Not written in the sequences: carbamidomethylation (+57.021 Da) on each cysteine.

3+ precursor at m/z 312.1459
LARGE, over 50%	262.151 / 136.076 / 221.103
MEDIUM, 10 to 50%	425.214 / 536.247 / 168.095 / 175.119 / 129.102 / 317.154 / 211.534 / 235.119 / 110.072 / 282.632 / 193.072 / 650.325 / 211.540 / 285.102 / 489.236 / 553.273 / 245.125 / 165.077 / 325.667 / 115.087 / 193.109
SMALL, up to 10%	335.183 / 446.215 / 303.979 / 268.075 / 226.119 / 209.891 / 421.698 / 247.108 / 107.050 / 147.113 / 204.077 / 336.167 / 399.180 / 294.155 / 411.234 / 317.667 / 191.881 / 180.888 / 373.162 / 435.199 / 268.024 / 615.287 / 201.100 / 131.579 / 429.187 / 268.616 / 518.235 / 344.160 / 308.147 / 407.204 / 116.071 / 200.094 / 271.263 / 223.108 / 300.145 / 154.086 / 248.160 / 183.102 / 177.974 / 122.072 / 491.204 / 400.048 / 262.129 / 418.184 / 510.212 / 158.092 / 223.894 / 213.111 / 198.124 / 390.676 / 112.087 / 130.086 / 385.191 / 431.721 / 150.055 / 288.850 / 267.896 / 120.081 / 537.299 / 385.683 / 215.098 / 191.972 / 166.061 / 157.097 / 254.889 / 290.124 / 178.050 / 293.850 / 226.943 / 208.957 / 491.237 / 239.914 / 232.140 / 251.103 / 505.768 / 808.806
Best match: M(+15.99)HPQYSR [very strong]
Modified residues: oxidation on M1 | Molecular formula: C39H59N13O12S | Error: +3.4 ppm | Bonds covered: 5 of 6 | Protein: Hexokinase-1 (Hk1, P17710) | Protein's organism: Mus musculus | Measured neutral mass: 933.416 Da
Peak identities:
262.151 y2
136.076 Imm-Y
221.103 b2-64
425.214 y3
536.247 y4-17
175.119 y1
317.154 y5-17^2+
235.119 HP internal
110.072 Imm-H
650.325 y5
285.102 b2
553.273 y4
245.125 y2-17
325.667 y5^2+
446.215 b4-64
226.119 PQ internal
131.579 y2^2+
407.204 y3-18
223.108 YS-28 internal
510.212 b4
158.092 y1-17
213.111 y3^2+
198.124 PQ-28 internal
112.087 Imm-R-17
385.191 y6-18^2+
385.683 y6-17^2+
251.103 YS internal

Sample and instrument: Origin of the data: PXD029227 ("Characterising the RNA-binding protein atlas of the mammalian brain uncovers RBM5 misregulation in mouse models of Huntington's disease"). Species of origin: Mus musculus. The sample: material: brain hemisphere dissociated cells; genotype: wild type (R6/2 littermate); treatment: not cross-linked; extract: oligo(dT) pull-down of RNA-bound peptides; method: Q Exactive HF, C18 nanoLC, DDA. Digestion enzyme: trypsin. The spectra were recorded with HCD fragmentation.